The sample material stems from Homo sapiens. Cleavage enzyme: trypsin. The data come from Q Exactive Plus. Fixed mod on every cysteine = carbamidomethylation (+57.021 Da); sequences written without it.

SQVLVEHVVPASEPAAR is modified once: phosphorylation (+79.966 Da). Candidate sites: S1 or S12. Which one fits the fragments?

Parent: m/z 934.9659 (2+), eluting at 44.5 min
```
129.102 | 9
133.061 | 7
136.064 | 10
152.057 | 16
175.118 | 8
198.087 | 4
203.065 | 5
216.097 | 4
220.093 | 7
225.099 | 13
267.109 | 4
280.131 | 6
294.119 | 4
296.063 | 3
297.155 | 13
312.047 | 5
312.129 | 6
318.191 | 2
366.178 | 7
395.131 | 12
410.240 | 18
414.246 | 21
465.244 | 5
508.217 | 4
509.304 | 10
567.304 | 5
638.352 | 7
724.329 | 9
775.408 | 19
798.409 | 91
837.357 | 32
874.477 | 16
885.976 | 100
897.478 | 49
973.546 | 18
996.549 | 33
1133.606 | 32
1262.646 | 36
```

On the basis of y(8) at 798.409, y(9) at 897.478 and y(12) at 1262.646, the site that fits is S1, not S12. S(+79.97)QVLVEHVVPASEPAAR, modified at S1.

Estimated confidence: 0.99
Assignments:
- y(1), 175.118
- b(2)-H3PO4, 198.087
- int EH, 267.109
- b(2), 296.063
- b(3)-H3PO4, 297.155
- int VEH, 366.178
- b(3), 395.131
- b(4)-H3PO4, 410.240
- y(4), 414.246
- int VEHV, 465.244
- b(4), 508.217
- b(5)-H3PO4, 509.304
- y(11) 2+, 567.304
- b(6)-H3PO4, 638.352
- b(7)-H3PO4, 775.408
- y(8), 798.409
- b(8)-H3PO4, 874.477
- precursor-H3PO4 2+, 885.976
- y(9), 897.478
- b(9)-H3PO4, 973.546
- y(10), 996.549
- y(11), 1133.606
- y(12), 1262.646